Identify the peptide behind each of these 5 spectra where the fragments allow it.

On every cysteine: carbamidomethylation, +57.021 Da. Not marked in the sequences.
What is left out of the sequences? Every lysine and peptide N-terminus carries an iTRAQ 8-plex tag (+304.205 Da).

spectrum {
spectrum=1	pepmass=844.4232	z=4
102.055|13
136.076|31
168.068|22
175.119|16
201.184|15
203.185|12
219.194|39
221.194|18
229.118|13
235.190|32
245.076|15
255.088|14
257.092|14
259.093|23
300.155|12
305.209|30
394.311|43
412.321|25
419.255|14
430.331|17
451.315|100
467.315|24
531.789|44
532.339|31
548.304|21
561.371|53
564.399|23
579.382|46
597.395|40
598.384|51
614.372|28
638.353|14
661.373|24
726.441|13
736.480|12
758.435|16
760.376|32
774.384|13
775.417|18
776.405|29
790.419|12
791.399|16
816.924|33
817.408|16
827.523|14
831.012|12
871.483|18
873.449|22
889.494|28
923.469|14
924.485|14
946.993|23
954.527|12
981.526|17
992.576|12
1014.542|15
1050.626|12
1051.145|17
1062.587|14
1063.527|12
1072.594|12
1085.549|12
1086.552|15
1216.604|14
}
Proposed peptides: {"NIPEFETAM[Oxidation]EFILDQVDPEVAATYRR": "90%"}
Identified fragments: 102.055 immonium E, 136.076 immonium Y, 175.119 y1, 419.255 b1, 531.789 y9^2+, 532.339 b2, 758.435 b4, 760.376 y13^2+, 816.924 y14^2+, 873.449 y15^2+, 946.993 y16^2+

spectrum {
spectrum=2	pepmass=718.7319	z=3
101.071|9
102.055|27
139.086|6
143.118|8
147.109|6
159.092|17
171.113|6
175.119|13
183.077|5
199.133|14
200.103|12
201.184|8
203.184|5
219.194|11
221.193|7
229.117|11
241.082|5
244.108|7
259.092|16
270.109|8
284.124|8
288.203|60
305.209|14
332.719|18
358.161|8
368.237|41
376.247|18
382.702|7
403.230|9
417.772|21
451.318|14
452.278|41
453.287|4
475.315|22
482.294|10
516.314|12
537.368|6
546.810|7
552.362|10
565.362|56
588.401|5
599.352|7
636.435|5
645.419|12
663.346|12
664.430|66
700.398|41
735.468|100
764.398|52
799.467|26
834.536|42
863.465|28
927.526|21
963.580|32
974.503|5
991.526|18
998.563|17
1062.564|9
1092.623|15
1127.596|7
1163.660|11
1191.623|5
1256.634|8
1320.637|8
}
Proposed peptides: {"FIVAVEEAQVTM[Oxidation]IDLR": "99%"}
Identified fragments: 101.071 immonium Q, 102.055 immonium E, 143.118 internal VA-CO, 171.113 internal VA, 175.119 y1, 200.103 internal AQ, 229.117 internal VE, 241.082 internal EE-H2O, 259.092 internal EE, 288.203 y2, 358.161 internal VEE, 382.702 y6^2+, 403.230 y3, 452.278 b1, 516.314 y4, 537.368 a2, 565.362 b2, 599.352 y5-CH4SO, 636.435 a3, 663.346 y5, 664.430 b3, 700.398 y6-CH4SO, 735.468 b4, 764.398 y6, 799.467 y7-CH4SO, 834.536 b5, 863.465 y7, 927.526 y8-CH4SO, 963.580 b6, 974.503 y8-NH3, 991.526 y8, 998.563 y9-CH4SO, 1062.564 y9, 1092.623 b7, 1163.660 b8, 1320.637 y11

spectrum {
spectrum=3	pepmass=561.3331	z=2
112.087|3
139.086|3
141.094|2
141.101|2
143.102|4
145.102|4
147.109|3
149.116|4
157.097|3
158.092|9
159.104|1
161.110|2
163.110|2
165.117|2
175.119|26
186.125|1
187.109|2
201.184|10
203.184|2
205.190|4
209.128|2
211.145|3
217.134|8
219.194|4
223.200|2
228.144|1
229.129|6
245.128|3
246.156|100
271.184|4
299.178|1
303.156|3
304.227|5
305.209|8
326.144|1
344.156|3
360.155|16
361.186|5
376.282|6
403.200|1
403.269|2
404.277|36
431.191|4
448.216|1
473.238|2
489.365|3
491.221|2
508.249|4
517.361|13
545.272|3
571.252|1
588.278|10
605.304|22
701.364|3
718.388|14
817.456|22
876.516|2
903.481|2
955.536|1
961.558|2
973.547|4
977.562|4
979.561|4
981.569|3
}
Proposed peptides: {"VLPFDAR": "90%"}
Identified fragments: 112.087 immonium R-NH3, 158.092 y1-NH3, 175.119 y1, 211.145 internal LP, 217.134 internal PF-CO, 228.144 y2-H2O, 229.129 y2-NH3, 245.128 internal PF, 246.156 y2, 303.156 y5^2+, 344.156 y3-NH3, 360.155 internal PFD, 361.186 y3, 376.282 a1, 404.277 b1, 431.191 internal PFDA, 473.238 internal LPFD, 489.365 a2, 491.221 y4-NH3, 508.249 y4, 517.361 b2, 588.278 y5-NH3, 605.304 y5, 701.364 y6-NH3, 718.388 y6, 876.516 b5

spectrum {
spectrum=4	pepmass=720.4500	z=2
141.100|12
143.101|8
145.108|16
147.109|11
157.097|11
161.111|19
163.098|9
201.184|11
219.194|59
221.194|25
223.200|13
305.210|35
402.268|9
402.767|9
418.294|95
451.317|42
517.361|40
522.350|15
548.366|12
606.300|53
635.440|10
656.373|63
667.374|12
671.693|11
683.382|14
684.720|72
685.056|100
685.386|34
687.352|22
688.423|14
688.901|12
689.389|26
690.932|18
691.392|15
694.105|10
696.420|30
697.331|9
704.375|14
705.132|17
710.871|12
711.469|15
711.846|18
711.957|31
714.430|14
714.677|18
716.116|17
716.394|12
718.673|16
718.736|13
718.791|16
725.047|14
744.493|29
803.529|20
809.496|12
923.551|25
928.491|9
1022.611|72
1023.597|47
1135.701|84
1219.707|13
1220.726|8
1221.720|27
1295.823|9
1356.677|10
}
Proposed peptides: {"IVNLGSTK": "75%"}
Identified fragments: 305.210 intact tag, 418.294 b1, 451.317 y1, 517.361 b2, 696.420 y4, 744.493 b4, 809.496 y5, 923.551 y6, 1022.611 y7

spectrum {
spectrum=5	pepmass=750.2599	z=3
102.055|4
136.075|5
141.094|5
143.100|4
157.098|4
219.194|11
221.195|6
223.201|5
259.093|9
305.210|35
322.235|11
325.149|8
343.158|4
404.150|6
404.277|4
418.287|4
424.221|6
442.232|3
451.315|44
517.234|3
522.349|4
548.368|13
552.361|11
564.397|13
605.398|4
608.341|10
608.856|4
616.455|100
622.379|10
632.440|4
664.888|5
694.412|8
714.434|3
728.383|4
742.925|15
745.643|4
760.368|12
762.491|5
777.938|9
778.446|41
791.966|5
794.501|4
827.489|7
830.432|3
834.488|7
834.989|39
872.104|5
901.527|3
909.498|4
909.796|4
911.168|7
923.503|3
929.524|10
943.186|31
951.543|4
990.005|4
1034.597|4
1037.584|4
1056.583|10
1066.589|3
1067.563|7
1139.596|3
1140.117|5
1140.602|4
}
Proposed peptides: no peptide assigned

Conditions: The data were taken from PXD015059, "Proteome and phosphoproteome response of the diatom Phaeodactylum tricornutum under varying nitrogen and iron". The sample was taken from Phaeodactylum tricornutum. Digestion of the proteins employed trypsin. MS/MS acquired on LTQ Orbitrap Velos.